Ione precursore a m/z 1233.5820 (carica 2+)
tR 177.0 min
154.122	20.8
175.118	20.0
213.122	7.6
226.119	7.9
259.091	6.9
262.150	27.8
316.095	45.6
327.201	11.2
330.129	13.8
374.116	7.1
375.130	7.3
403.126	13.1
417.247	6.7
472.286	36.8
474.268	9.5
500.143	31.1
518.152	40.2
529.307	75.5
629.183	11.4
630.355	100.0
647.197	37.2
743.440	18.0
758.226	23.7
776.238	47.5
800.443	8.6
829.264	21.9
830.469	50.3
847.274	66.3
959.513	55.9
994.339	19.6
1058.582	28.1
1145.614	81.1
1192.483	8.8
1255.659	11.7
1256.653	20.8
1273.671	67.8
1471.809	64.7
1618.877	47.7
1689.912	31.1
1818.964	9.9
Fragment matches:
m/z 175.118: y1
m/z 259.091: internal EE
m/z 262.150: y2
m/z 327.201: internal K(but)Q
m/z 330.129: internal EEA
m/z 374.116: internal DEE
m/z 417.247: internal AFK(but)
m/z 472.286: y4
m/z 474.268: internal FK(but)Q
m/z 529.307: y5
m/z 630.355: y6
m/z 743.440: y7
m/z 830.469: y8
m/z 959.513: y9
m/z 1058.582: y10
m/z 1145.614: y11
m/z 1255.659: y12-H2O
m/z 1256.653: y12-NH3
m/z 1273.671: y12
m/z 1471.809: y13
m/z 1618.877: y14
m/z 1689.912: y15
m/z 1818.964: y16
Ranked matches:
1) QGMSDEEAFK(but)QSVESITGPISR (90%)
PTMs: butyrylation on K10; Precursor error: -10.1 ppm; Intensity explained: 66%; Bonds covered: 15 of 21; Precursor neutral mass: 2465.149 Da; Order not shown by the fragments: Q1-E6, P19-I20

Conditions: Species sampled: Chlamydomonas reinhardtii. Sample details: material: cells; extract: N-terminal peptides enriched by strong cation exchange; mix: wild type (light label) and metacaspase mutant (heavy label). Digestion: trypsin. The spectra come from Q Exactive HF, and fragmentation was by HCD.